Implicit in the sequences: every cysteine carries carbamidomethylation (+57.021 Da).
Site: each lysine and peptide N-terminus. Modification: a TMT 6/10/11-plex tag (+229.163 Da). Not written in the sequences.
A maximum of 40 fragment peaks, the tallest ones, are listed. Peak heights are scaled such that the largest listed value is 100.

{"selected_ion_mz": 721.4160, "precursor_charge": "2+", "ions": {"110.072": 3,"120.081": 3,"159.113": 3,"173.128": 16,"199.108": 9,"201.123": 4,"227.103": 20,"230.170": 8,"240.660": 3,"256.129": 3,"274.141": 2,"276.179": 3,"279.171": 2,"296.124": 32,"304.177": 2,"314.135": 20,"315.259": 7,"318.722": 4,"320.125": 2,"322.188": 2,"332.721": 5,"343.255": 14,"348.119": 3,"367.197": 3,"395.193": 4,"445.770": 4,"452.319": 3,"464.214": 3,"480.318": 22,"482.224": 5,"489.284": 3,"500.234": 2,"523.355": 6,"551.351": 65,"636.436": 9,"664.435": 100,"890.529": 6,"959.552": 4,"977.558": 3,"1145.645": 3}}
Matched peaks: {"279.171": "y2 +IF", "343.255": "b1 +I", "480.318": "b2 +H", "551.351": "b3 +A", "664.435": "b4 +L", "890.529": "b6 +PE", "445.770": "b6++", "977.558": "b7 +S", "489.284": "b7++", "959.552": "b7-H2O", "1145.645": "b9-H2O", "315.259": "a1", "452.319": "a2", "523.355": "a3", "636.436": "a4", "173.128": "SI-CO internal", "199.108": "PE-CO internal", "201.123": "SI internal", "227.103": "PE internal", "256.129": "SVS-H2O internal", "274.141": "SVS internal", "296.124": "PES-H2O internal", "314.135": "PES internal", "322.188": "HAL internal", "500.234": "PESVS internal", "110.072": "imm(H)", "120.081": "imm(F)", "230.170": "intact tag"}
Leading candidate: IHALPESVSIF
Estimated probability: 99%
Lower-ranked matches: nothing close
PTMs: only the fixed ones | Elemental formula: C65[13C]4H109N14[15N]O18 | Precursor error: -0.4 ppm | Bond coverage: 7 of 10 | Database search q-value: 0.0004 | Precursor neutral mass: 1440.817 Da | Termini: one end was not made by the enzyme

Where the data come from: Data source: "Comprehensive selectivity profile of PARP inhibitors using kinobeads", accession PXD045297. The sample was sourced from Homo sapiens. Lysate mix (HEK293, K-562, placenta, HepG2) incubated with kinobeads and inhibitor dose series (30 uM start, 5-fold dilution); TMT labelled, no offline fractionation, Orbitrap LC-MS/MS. Experimental condition: material: lysate mix of HEK293, K-562, HepG2 cells and placenta; method: kinobeads pull-down, TMT labelled. Proteolytic enzyme: trypsin.